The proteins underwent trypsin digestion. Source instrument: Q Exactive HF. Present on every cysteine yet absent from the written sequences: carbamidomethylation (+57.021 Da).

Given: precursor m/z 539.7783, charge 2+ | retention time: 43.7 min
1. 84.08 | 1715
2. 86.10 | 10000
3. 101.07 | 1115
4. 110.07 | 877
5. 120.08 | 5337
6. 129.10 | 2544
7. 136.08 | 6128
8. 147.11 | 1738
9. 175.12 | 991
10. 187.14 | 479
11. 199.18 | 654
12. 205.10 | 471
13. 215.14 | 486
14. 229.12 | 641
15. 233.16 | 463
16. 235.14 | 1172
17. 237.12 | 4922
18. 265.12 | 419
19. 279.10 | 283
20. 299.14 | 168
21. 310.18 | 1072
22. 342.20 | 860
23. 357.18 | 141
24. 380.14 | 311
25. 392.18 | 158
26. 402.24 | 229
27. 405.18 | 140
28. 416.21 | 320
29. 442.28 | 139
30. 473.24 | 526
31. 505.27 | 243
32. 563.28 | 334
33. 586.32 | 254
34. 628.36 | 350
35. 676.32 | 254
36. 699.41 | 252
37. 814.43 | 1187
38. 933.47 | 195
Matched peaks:
147.11 → y1 +K
310.18 → y2 +Y
473.24 → y3 +Y
586.32 → y4 +L
699.41 → y5 +L
814.43 → y6 +D
265.12 → b2 +TY
380.14 → b3 +D
129.10 → y1-H2O
237.12 → a2
229.12 → int DL
279.10 → int YD
342.20 → int DLL
392.18 → int YDL
505.27 → int YDLL
84.08 → imm. K-NH3
86.10 → imm. L/I
136.08 → imm. Y
Putative peptide: TYDLLYYK (almost certain)
Molecular formula: C53H75N9O15 | Monoisotopic mass: 1077.5383 Da | Neutral mass: 1077.542 Da